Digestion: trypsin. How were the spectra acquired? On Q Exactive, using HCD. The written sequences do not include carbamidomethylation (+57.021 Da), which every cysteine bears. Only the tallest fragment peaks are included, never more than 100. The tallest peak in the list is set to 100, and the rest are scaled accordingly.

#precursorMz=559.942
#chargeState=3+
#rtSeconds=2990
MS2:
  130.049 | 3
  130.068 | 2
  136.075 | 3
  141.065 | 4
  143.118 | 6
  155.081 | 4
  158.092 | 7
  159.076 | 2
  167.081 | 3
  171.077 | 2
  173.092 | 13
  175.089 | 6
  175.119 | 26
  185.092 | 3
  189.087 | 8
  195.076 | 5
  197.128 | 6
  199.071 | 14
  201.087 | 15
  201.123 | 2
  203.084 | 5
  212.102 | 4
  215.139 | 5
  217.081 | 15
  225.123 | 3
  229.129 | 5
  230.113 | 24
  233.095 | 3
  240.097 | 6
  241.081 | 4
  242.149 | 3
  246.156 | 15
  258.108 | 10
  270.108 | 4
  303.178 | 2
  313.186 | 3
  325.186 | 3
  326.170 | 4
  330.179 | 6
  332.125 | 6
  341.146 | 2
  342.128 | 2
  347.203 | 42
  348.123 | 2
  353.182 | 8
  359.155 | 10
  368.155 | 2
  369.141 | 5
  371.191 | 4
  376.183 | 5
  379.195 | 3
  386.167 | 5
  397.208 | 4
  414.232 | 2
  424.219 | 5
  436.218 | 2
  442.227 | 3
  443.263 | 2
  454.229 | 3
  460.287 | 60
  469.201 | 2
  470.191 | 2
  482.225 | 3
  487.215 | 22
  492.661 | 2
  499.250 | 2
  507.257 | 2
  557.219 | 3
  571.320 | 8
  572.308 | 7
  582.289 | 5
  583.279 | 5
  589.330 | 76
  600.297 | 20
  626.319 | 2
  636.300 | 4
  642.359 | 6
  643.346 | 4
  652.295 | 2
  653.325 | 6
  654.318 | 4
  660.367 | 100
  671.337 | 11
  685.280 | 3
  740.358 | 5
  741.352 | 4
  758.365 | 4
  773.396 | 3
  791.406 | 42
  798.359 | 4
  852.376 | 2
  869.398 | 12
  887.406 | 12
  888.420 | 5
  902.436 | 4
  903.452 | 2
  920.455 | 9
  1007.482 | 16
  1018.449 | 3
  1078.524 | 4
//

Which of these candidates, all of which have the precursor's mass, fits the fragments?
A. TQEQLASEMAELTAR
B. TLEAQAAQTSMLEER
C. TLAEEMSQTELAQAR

Option A, TQEQLASEMAELTAR. Series b and y, matched ions: 18 for A, 2 for B and 3 for C.

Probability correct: 0.99
What each peak is:
mz,ion
660.37,y6
589.33,y5
460.29,y4
347.20,y3
791.41,y7
175.12,y1
230.11,b2
487.22,b4
600.30,b5
1007.48,y9
201.09,int AE
217.08,int SE
246.16,y2
199.07,int SE-H2O
173.09,int TA
887.41,b8
869.40,b8-H2O
671.34,b6
359.16,b3
258.11,int QE
920.46,y8
353.18,int EQL-H2O
189.09,int SE-CO
571.32,y5-H2O
572.31,y5-NH3
158.09,y1-NH3
197.13,int LT-H2O
653.33,b6-H2O
240.10,int QE-H2O
330.18,y3-NH3
332.13,int EMA
642.36,y6-H2O
175.09,int MA-CO
215.14,int LT
740.36,b7-H2O
203.08,int MA
229.13,y2-NH3
582.29,b5-H2O
386.17,int QEQ
1078.52,y10
155.08,int TA-H2O
902.44,y8-H2O
141.07,int AS-H2O
643.35,y6-NH3
371.19,int EQL
212.10,b2-H2O
758.37,b7
242.15,int QL
1018.45,b9
773.40,y7-H2O
313.19,int QLA
442.23,int EQLA
470.19,b4-NH3
342.13,b3-NH3
443.26,y4-NH3
348.12,int SEM
159.08,int AS
341.15,b3-H2O
469.20,b4-H2O
499.25,int QEQL
368.16,int QEQ-H2O